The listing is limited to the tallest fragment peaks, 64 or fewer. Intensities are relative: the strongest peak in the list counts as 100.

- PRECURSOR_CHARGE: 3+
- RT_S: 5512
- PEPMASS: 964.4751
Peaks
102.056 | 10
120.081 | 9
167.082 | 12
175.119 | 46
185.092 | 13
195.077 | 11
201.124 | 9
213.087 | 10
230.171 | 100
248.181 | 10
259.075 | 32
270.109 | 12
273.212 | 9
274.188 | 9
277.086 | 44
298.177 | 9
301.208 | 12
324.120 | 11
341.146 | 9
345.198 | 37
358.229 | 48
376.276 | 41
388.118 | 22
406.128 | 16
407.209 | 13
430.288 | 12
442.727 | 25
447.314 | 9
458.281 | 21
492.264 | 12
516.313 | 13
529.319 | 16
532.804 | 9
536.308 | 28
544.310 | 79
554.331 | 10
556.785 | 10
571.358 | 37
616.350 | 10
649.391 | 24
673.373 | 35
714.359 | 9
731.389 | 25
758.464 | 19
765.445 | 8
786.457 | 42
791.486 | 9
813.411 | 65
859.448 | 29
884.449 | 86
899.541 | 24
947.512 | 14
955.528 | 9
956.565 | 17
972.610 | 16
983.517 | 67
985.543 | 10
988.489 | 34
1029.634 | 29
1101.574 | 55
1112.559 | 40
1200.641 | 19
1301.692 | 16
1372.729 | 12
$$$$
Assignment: [+229.1629]-QWPGDAVEM[+15.9949]EMATVLEQC[+57.0215]PSIVR (50%) / [+229.1629]-QWPGDAVEMEM[+15.9949]ATVLEQC[+57.0215]PSIVR (45%)
Localization is not certain.
Protein match: Tropomodulin-4 (Tmod4, Q9JLH8) | Residues: 292-314 | Precursor neutral mass: 2890.403 Da
Matched peaks (best match):
175.119 → y1 +R
274.188 → y2 +V
571.358 → y5 +PSI
731.389 → y6 +C[+57.0215]
859.448 → y7 +Q
988.489 → y8 +E
1101.574 → y9 +L
1200.641 → y10 +V
1301.692 → y11 +T
1372.729 → y12 +A
358.229 → b1 +[+229.1629]-Q
544.310 → b2 +W
813.411 → b5 +PGD
884.449 → b6 +A
983.517 → b7 +V
1112.559 → b8 +E
554.331 → y5-NH3
714.359 → y6-NH3
516.313 → a2
955.528 → a7
167.082 → internal PS-H2O
185.092 → internal PS
201.124 → internal TV
259.075 → internal EM[+15.9949]-H2O
270.109 → internal PGD
277.086 → internal EM[+15.9949]
298.177 → internal PSI
341.146 → internal PGDA
388.118 → internal EM[+15.9949]E-H2O
406.128 → internal EM[+15.9949]E
102.056 → imm(E)
230.171 → cleaved tag

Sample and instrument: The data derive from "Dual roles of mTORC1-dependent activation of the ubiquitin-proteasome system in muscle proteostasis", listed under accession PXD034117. Sample: Mus musculus. Proteins were subjected to digestion with trypsin. Mass spectrometer used: Q Exactive HF.